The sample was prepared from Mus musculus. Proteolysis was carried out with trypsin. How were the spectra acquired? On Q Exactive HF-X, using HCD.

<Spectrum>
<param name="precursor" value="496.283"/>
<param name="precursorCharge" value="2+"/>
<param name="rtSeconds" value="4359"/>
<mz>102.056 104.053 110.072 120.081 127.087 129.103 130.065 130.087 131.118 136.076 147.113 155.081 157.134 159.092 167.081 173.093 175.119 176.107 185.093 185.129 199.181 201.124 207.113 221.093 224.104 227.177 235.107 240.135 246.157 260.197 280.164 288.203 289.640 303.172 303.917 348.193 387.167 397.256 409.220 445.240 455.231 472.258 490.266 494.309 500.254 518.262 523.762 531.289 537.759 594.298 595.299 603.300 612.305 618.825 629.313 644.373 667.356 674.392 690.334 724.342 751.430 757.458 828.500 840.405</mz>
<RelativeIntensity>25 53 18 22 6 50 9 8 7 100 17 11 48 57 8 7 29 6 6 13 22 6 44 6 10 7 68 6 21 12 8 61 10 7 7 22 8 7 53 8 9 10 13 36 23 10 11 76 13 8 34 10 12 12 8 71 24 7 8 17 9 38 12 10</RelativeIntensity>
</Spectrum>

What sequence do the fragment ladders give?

The precursor is at m/z 496.283, its charge is 2+, and its neutral mass is 990.551 Da.

y ions: C-terminus first, starting mass water plus a proton (19.018):
y1 175.119: +156.101 = R
y2 288.203: +113.084 = L/I
y? 531.289: +243.086 = possibly D + Q, or E + N, or G + W
y? 644.373: +113.084 = L/I
y? 757.458: +113.085 = L/I
y? 828.500: +71.042 = A
Gap from the last y ion to MH+: 163.06 = Y

With a proton (1.007) as the starting point, the b ladder from the N-terminus reads:
b2 235.107: +234.100 = possibly A + Y, or F + S, or H + P
b3 348.193: +113.086 = L/I

Putting the steps together: YALL[243.086 Da]LR. This is not a full sequence. Read L as L or I.

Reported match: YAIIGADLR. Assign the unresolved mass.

The gap of 243.086 is GAD, calculated 243.086.
Total: 990.550 Da calculated, 990.551 Da from the precursor.

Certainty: confident, 99%
Marked peaks:
Imm-Y 136.076
y1 175.119
a2 207.113
b2 235.107
y2 288.203
b3 348.193
y5 531.289
y6 644.373
y7 757.458
y8 828.500
Probably co-isolated: YGPSLMPGGNKEAWPHIK, charge 4, m/z 496.25; its peaks: y1 147.113, b2 221.093, y2 260.197, y3 397.256, y4 494.309, b5 518.262, y6 751.430